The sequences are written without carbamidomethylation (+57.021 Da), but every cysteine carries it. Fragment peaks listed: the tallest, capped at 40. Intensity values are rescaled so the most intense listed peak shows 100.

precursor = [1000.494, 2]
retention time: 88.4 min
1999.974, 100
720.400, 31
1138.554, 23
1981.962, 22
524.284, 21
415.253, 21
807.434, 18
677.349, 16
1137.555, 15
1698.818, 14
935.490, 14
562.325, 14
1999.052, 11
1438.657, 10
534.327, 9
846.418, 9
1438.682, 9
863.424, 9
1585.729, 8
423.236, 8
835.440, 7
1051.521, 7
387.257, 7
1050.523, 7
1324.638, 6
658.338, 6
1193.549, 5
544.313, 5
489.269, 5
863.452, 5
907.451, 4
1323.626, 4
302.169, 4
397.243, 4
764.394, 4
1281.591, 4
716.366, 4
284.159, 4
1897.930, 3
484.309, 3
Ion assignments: 423.24 y3+, 524.28 y4+, 720.40 y6+, 807.43 y7+, 935.49 y8+, 1050.52 y9+, 1137.56 y10+, 1323.63 y11+, 1438.66 y12+, 1585.73 y13+, 1698.82 y14+, 302.17 b3+, 415.25 b4+, 562.33 b5+, 677.35 b6+, 863.42 b7+, 1193.55 b10+, 284.16 b3-H2O+, 397.24 b4-H2O+, 544.31 b5-H2O+, 387.26 a4+, 534.33 a5+, 1999.97 precursor+, 489.27 int. LLFD, 1051.52 y9+ isotope, 1324.64 y11+ isotope
Interpretation: TSLLFDWSDQSPVTFTR [99%]
Modified residues: none
Elemental formula: C91H134N22O29
Theoretical neutral mass: 1998.9687 Da
Intensity explained: 76%
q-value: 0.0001
Precursor neutral mass: 1998.973 Da

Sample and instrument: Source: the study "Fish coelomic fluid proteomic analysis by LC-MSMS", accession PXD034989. Cleavage enzyme: trypsin. The instrument was timsTOF Pro.